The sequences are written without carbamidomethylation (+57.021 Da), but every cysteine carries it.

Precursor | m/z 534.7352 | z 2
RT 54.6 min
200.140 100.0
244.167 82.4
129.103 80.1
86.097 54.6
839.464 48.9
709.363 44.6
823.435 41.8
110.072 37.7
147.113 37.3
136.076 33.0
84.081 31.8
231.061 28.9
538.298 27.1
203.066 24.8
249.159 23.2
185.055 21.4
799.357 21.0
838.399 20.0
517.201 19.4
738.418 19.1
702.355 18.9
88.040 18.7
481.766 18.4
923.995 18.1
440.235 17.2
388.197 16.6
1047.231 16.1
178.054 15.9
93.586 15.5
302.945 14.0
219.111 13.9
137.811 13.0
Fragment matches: y_4 (538.298), y_6 +GN (709.363), y_7 +E (838.399), b_2 +DD (231.061), a_1 (88.040), a_2 (203.066), immonium Y (136.076)
Peptide matches:
1. DDEGNVTYR (confidence 0.90)
PTMs: none
Formula: C43H65N13O19
Monoisotopic mass: 1067.4520 Da
Error: +3.6 ppm
Intensity explained: 20%
Bond coverage: 3 of 8
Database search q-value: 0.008
Organism: Saccharomyces cerevisiae
Order taken from the database: G4-N5, V6-R9

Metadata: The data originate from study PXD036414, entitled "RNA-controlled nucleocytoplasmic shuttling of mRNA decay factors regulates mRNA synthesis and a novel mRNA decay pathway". The sample was sourced from Saccharomyces cerevisiae. Enzyme: trypsin. Peptides were fragmented with HCD and the spectra were recorded on Q Exactive.